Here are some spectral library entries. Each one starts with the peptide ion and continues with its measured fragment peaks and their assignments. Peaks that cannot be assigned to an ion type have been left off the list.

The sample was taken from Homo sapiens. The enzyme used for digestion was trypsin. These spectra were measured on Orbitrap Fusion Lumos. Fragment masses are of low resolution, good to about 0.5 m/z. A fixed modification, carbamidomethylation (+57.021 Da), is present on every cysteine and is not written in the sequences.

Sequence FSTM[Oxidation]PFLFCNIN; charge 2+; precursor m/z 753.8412
• 132.96 <1.00> "y1"
• 217.14 <0.48> "b2-H2O"
• 228.05 <0.40> "y2-H2O"
• 246.08 <0.35> "y2"
• 308.06 <0.74> "a3"
• 318.07 <0.66> "b3-H2O"
• 336.09 <0.36> "b3"
• 343.05 <0.38> "y3-NH3"
• 360.12 <0.38> "y3"
• 465.09 <0.64> "b4-H2O"
• 483.15 <0.60> "b4"
• 503.04 <0.35> "y4-NH3"
• 520.24 <0.39> "y4"
• 650.20 <0.29> "y5-NH3"
• 727.19 <0.43> "b6"
• 822.26 <0.45> "b7-H2O"
• 840.29 <0.80> "b7"
• 841.30 <0.41> "b7 iso1"
• 987.30 <0.30> "b8"
Confidence: 0.98

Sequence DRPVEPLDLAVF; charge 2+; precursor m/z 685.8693
• 119.99 <0.10> "imm. F"
• 149.00 <0.09> "y1-NH3"
• 166.04 <0.12> "y1"
• 255.00 <0.04> "b2-NH3"
• 265.05 <0.31> "y2"
• 272.15 <0.04> "b2"
• 347.88 <0.09> "b6²⁺"
• 461.78 <0.55> "b8²⁺"
• 468.17 <0.05> "b4"
• 518.38 <0.63> "b9²⁺"
• 553.65 <0.14> "b10²⁺"
• 597.24 <0.34> "b5"
• 598.26 <0.08> "b5 iso1"
• 807.36 <0.09> "b7"
• 922.33 <1.00> "b8"
• 923.31 <0.39> "b8 iso1"
• 1035.39 <0.21> "b9"
• 1036.32 <0.13> "b9 iso1"
• 1078.43 <0.11> "a10"
• 1106.38 <0.92> "b10"
• 1107.39 <0.50> "b10 iso1"
• 1205.48 <0.06> "b11"
Confidence: 0.99